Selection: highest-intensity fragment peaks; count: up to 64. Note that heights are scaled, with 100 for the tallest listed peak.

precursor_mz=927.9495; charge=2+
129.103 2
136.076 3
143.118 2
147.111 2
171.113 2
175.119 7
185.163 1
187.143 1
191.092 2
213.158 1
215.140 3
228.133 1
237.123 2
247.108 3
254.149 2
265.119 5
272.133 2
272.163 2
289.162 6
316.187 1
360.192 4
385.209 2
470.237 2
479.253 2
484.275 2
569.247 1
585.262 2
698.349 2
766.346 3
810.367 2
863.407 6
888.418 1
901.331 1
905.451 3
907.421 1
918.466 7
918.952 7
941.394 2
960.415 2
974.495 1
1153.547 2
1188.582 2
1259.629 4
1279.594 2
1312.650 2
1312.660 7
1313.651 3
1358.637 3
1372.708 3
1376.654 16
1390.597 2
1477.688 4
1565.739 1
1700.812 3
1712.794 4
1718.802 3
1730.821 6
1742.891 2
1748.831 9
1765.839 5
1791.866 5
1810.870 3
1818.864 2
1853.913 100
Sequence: YTITPGTM[+15.9949]YLLDGHEK, very strong, 99%
Modified residues: oxidation on M8; Molecular formula: C83H127N19O27S; Calculated mass: 1853.8870 Da; Precursor error: -1.3 ppm; Bond coverage: 9 of 15; From protein: L-ectoine synthase (ectC, A0ABY3ZAE7); Taxon: Streptomyces rimosus; Precursor neutral mass: 1853.884 Da
Ions assigned: [(147.111, "y1"), (470.237, "y4"), (585.262, "y5"), (698.349, "y6"), (974.495, "y8"), (1279.594, "y11"), (1376.654, "y12"), (1477.688, "y13"), (265.119, "b2"), (479.253, "b4"), (129.103, "y1-H2O"), (1312.650, "y12-CH4SO"), (1358.637, "y12-H2O"), (247.108, "b2-H2O"), (360.192, "b3-H2O"), (863.407, "b8-H2O"), (237.123, "a2"), (918.952, "precursor-H2O++"), (316.187, "internal TIT"), (136.076, "imm. Y"), (1313.651, "y12-CH4SO M+1")]

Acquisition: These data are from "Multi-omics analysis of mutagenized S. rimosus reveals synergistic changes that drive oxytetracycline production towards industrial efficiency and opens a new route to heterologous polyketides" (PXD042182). Sample organism: Streptomyces rimosus subsp. rimosus. Sample details: material: cells. Proteins were proteolysed with trypsin. Data acquired on Q Exactive HF. Charge deconvolution was applied to those fragments whose charge was readable.